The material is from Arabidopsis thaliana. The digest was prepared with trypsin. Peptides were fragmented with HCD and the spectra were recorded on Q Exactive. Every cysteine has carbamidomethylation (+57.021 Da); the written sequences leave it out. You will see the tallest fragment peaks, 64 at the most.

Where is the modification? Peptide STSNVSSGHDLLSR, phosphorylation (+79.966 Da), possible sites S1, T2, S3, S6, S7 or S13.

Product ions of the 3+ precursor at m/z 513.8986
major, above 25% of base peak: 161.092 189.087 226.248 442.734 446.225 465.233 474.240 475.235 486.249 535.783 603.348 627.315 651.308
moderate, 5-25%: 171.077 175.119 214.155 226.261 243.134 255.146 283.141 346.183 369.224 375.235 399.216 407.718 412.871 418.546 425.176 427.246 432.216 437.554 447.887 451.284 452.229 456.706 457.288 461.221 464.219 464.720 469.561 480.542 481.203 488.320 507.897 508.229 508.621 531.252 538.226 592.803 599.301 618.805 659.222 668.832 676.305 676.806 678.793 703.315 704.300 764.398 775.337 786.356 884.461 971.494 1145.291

Result: site S3, STS[+79.9663]NVSSGHDLLSR. Compatible with b2+ at 189.087 and y12++ at 676.305: S3. Not compatible: T2. For b2+ at 189.087 and y12++ at 676.305, S3 gives a match and placement on S1 gives none. There is a fit between y9++ at 486.249, y10++ at 535.783 and y11++ at 592.803 and S3, and none between y9++ at 486.249, y10++ at 535.783 and y11++ at 592.803 and S6.

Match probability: 0.98
Explained peaks: 175.119 y1+ | 375.235 y3+ | 488.320 y4+ | 603.348 y5+ | 399.216 y7++ | 884.461 y8+ | 442.734 y8++ | 971.494 y9+ | 486.249 y9++ | 535.783 y10++ | 592.803 y11++ | 676.305 y12++ | 189.087 b2+ | 627.315 y12-H3PO4++ | 171.077 b2-H2O+ | 161.092 a2+ | 507.897 p-H2O+++ | 508.229 p-NH3+++ | 676.806 y12++ isotope